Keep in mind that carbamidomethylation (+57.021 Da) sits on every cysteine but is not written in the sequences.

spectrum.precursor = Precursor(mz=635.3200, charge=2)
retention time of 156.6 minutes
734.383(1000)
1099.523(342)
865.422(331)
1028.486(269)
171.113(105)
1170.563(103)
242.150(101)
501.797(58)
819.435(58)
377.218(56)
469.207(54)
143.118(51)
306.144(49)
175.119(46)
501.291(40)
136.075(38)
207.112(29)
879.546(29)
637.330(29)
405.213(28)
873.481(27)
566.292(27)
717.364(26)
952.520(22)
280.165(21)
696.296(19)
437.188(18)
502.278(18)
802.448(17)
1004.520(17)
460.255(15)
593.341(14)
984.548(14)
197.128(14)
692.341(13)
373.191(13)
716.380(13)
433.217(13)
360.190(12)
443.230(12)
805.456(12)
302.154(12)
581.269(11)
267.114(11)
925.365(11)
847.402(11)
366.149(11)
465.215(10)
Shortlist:
1. VAAYMPAYLDR 99%
PTMs: none
Mass error: +2.4 ppm
Protein: Elongation factor Ts (tsf, A0A6N2TW19)
Residues: 185-195
Species: Schaalia odontolytica
Specificity: one end was not made by the enzyme
Fragment annotation:
- 175.119: y1
- 566.292: y4
- 637.330: y5
- 734.383: y6
- 865.422: y7
- 433.217: y7^2
- 1028.486: y8
- 1099.523: y9
- 1170.563: y10
- 171.113: b2
- 242.150: b3
- 405.213: b4
- 143.118: a2
- 377.218: a4
- 306.144: int. AAY
- 366.149: int. AYM
- 437.188: int. AAYM
- 136.075: Y immonium

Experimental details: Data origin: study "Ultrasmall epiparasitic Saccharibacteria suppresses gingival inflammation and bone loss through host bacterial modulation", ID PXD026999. Sample from Schaalia odontolytica. The peptides result from digestion with trypsin. MS instrument: Orbitrap Fusion.